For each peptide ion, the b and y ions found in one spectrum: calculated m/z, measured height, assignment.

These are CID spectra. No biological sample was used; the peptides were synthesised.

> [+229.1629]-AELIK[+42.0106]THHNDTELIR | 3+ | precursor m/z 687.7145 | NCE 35
288.203 1 = y2
301.207 4 = b1
401.287 7 = y3
413.765 5 = b5++
430.250 4 = b2
464.289 5 = b6++
499.257 14 = y8++
530.330 4 = y4
532.819 7 = b7++
543.334 8 = b3
567.786 7 = y9++
601.348 15 = b8++
618.310 4 = y10++
631.377 23 = y5
656.418 100 = b4
658.370 14 = b9++
703.363 4 = y11++
715.883 29 = b10++
746.404 8 = y6
759.905 4 = y12++
766.407 2 = b11++
816.447 5 = y13++
826.524 9 = b5
830.928 15 = b12++
860.447 23 = y7
880.968 2 = y14++
887.470 20 = b13++
927.571 13 = b6
944.012 14 = b14++
997.506 18 = y8
1064.630 4 = b7
1134.565 3 = y9
1201.689 1 = b8
1235.613 2 = y10

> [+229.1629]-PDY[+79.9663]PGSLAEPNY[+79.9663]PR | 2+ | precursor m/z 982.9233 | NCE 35
442.250 34 = b2
515.201 4 = y3
629.244 3 = y4
685.280 27 = b3
726.297 100 = y5
782.332 1 = b4
819.815 1 = y13++
839.354 6 = b5
855.340 5 = y6
926.386 26 = b6
1039.470 11 = b7
1110.507 26 = b8
1126.493 4 = y9
1183.514 13 = y10
1239.550 73 = b9
1280.567 20 = y11
1450.645 3 = b11
1523.597 6 = y12
1638.624 2 = y13
1693.675 5 = b12
1790.728 1 = b13

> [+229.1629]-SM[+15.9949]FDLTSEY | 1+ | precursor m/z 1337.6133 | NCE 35
464.238 3 = b2
611.306 7 = b3
726.333 66 = b4
727.314 2 = y6
839.417 38 = b5
940.465 49 = b6
1021.418 1 = y8
1027.497 25 = b7
1156.539 100 = b8

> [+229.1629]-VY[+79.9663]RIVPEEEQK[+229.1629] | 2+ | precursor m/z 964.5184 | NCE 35
376.276 5 = y1
504.334 12 = y2
572.268 2 = b2
633.377 15 = y3
648.334 3 = b8++
728.369 10 = b3
762.419 17 = y4
800.403 3 = y10++
841.453 10 = b4
891.462 3 = y5
940.522 82 = b5
988.515 100 = y6
1037.575 2 = b6
1087.583 15 = y7
1166.617 15 = b7
1200.667 8 = y8
1295.660 13 = b8
1356.768 1 = y9
1424.702 11 = b9
1552.761 6 = b10
1599.798 1 = y10

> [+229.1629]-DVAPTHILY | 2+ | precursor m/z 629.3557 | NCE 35
425.735 67 = b6++
482.277 100 = b7++
515.303 4 = b3
538.819 75 = b8++
545.308 2 = y4
713.403 6 = b5
743.409 2 = y6
850.462 5 = b6
963.546 2 = b7